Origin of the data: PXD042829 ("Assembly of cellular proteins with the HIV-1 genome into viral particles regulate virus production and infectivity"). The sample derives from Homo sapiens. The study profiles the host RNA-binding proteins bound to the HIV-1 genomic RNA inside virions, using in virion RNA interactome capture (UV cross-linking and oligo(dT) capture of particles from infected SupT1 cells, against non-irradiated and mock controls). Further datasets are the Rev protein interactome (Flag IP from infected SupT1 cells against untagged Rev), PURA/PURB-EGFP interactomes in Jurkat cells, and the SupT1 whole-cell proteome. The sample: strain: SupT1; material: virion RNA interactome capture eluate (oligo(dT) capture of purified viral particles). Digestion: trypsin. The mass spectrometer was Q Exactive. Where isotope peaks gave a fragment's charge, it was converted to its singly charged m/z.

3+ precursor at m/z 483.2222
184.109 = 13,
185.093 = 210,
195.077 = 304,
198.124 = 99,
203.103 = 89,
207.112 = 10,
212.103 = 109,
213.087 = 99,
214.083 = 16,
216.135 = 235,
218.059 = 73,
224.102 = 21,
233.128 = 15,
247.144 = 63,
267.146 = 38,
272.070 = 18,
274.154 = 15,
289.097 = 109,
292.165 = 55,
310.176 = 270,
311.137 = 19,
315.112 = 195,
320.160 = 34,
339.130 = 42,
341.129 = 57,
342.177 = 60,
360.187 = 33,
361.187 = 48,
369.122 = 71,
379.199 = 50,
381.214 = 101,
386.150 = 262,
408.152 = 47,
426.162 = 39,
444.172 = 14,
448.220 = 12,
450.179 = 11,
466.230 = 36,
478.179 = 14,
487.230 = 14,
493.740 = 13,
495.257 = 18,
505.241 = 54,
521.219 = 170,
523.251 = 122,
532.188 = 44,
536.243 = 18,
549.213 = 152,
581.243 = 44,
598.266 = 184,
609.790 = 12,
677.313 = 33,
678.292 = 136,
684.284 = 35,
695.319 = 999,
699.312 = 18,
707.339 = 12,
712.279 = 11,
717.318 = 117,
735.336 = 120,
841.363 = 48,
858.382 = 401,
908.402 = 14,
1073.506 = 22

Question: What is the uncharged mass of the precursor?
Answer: Computed: 1446.645 Da. Method: (m/z − 1.00728) × 3.

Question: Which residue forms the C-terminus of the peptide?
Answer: K, that is, lysine.

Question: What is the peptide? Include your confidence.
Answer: ETGSSKYPNCAYK
Assignment confidence: near certain
Could also be: nothing close

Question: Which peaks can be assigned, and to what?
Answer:
- 184.109: internal PN-28
- 198.124: internal SK-18
- 203.103: a2
- 212.103: internal PN
- 213.087: b2-18
- 216.135: internal SK
- 218.059: internal NC
- 289.097: internal NCA
- 292.165: y2-18
- 310.176: y2
- 315.112: internal PNC
- 360.187: internal GSSK
- 361.187: internal SKY-18
- 379.199: internal SKY
- 381.214: y3
- 386.150: internal PNCA
- 444.172: b5-18
- 466.230: internal SSKY
- 478.179: internal YPNC
- 493.740: y8^2+
- 549.213: internal PNCAY
- 581.243: y5-17
- 598.266: y5
- 678.292: y6-17
- 695.319: y6
- 735.336: b7-18
- 841.363: y7-17
- 858.382: y7
- 1073.506: y9

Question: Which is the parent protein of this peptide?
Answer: Ribonuclease pancreatic (RNASE1, P61823, Bos taurus), residues 112 to 124.

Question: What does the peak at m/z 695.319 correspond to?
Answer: m/z 695.319, ion y6, the last 6 residues (PNCAYK), charge 1+.

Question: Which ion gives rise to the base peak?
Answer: m/z 695.319 corresponds to y6, i.e. the last 6 residues (PNCAYK), charge 1+.

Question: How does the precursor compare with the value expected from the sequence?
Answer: Calculated m/z: 483.2223; error: -0.1 ppm.